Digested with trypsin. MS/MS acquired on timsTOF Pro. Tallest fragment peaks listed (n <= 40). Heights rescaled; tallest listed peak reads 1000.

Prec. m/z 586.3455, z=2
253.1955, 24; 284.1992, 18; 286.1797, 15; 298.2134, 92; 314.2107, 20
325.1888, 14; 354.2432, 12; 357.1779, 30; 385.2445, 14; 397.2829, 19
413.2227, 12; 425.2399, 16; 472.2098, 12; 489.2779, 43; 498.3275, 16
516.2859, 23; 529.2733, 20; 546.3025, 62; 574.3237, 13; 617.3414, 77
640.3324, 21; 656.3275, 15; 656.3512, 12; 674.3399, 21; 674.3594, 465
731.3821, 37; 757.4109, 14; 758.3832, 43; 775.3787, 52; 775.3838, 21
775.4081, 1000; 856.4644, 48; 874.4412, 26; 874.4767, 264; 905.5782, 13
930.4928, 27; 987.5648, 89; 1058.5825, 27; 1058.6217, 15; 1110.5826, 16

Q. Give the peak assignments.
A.
- 489.2779: y5
- 546.3025: y6 +G
- 617.3414: y7 +A
- 674.3594: y8 +G
- 775.4081: y9 +T
- 874.4767: y10 +V
- 987.5648: y11 +L
- 1058.5825: y12 +A
- 298.2134: b3 +LAL
- 397.2829: b4 +V
- 498.3275: b5 +T
- 529.2733: y6-NH3
- 656.3512: y8-H2O
- 758.3832: y9-NH3
- 856.4644: y10-H2O
- 284.1992: int(ALV)
- 314.2107: int(LVT)
- 385.2445: int(ALVT)

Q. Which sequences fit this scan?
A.
* LALVTGAGSGIGR - 99%